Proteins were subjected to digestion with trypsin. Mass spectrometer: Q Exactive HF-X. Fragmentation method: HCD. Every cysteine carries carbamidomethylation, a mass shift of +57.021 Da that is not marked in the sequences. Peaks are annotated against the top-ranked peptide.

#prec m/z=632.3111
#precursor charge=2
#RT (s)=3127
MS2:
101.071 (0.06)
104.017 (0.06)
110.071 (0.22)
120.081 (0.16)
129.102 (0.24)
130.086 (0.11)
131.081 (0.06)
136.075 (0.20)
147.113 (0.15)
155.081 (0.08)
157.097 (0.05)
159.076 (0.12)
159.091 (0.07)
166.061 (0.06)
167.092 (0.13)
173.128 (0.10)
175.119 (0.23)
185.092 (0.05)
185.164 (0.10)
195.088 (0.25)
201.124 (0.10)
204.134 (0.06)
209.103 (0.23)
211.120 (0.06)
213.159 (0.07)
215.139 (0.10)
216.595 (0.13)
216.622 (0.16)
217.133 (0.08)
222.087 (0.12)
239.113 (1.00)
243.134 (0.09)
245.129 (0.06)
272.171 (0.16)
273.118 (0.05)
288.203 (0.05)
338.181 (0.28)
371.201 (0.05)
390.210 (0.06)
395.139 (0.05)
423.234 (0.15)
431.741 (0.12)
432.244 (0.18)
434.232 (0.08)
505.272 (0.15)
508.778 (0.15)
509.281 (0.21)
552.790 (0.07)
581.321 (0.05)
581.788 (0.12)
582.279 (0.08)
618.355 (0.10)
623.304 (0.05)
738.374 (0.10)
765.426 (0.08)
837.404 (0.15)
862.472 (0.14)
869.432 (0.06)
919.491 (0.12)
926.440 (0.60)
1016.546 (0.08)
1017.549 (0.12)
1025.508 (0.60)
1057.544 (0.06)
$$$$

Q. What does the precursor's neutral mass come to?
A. Subtract 1.00728 from the m/z and multiply the result by 2: 1262.608 Da.

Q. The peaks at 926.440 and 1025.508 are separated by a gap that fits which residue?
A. A difference of 99.068 is observed; it matches valine (V), residue mass 99.068.

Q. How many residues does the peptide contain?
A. It has 11 residues.

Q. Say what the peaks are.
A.
y1 175.119
y3 423.234
y6 738.374
y8 926.440
y9 1025.508
y10++ 581.788
b2 239.113
b3 338.181
a2 211.120
p-H2O++ 623.304
int. VG-CO 129.102
int. VG 157.097
int. SI-CO 173.128
int. SI 201.124
Imm-H 110.071
Imm-F 120.081

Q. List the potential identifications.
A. THVGMSIDTFR
Estimated confidence: very strong, 99%
Other possibilities: none in contention

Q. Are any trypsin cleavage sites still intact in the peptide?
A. No missed sites.

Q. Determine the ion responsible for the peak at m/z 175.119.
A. The signal at m/z 175.119 is annotated y1: the last residue (R), charge 1+.

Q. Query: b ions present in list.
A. b2 and b3.